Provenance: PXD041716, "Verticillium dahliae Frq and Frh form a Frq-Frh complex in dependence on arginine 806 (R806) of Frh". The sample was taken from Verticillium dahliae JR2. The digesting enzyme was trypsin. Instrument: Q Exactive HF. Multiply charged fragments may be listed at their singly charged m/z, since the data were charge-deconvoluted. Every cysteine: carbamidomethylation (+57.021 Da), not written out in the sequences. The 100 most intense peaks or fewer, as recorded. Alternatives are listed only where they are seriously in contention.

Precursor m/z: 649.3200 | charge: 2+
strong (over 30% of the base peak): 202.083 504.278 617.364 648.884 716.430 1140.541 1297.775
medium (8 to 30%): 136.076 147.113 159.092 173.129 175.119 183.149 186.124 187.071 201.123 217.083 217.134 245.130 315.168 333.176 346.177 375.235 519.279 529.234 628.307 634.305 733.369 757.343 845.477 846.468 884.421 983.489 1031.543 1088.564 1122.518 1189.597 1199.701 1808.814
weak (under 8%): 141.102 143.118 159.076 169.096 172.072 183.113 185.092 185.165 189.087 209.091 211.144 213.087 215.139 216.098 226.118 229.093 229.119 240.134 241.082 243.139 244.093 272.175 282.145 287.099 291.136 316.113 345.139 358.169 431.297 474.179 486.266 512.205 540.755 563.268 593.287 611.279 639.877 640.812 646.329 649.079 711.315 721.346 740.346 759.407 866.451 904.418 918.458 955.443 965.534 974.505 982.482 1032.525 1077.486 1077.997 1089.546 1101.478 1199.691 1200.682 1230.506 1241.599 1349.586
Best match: SNIVYQSDMIK - low, 50%
Observed mass: 1296.625 Da
Fragment ions: 136.08 (Imm-Y) | 147.11 (y1) | 202.08 (b2) | 315.17 (b3) | 640.81 (p-NH3++) | 721.35 (y6) | 884.42 (y7) | 983.49 (y8)